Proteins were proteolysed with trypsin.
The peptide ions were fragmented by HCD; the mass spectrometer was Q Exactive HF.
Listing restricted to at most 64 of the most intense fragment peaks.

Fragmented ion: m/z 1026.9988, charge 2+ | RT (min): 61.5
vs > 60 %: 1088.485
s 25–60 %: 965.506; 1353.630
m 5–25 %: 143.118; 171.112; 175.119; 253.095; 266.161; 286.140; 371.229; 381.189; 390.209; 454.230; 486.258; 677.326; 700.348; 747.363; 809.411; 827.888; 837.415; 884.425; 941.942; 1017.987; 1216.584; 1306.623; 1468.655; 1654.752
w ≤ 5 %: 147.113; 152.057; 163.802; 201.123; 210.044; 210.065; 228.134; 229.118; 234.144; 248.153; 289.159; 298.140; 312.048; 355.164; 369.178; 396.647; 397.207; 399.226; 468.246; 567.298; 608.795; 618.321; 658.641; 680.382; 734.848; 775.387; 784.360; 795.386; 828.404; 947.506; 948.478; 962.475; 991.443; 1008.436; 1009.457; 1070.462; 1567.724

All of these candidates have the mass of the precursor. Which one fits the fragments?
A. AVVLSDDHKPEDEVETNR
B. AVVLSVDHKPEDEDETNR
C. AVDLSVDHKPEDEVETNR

C

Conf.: 0.99
Fragment annotation:
1088.485: y9
965.506: b9
1353.630: y11
286.140: b3
266.161: HK internal
677.326: y11²⁺
1017.987: parent-H2O²⁺
1216.584: y10
747.363: y6
884.425: y15²⁺
1468.655: y12
837.415: b8
175.119: y1
390.209: y3
381.189: DHK internal
253.095: DH internal
941.942: y16²⁺
827.888: y14²⁺
809.411: a8
700.348: b7
1654.752: y14
171.112: b2
1306.623: b12
486.258: b5
143.118: a2
371.229: a4
618.321: y5
991.443: y8
784.360: y13²⁺
399.226: b4
734.848: y12²⁺
608.795: y10²⁺
947.506: b9-H2O
1567.724: y13
468.246: b5-H2O
289.159: y2
1070.462: y9-H2O
201.123: LS internal
948.478: b9-NH3
229.118: DL internal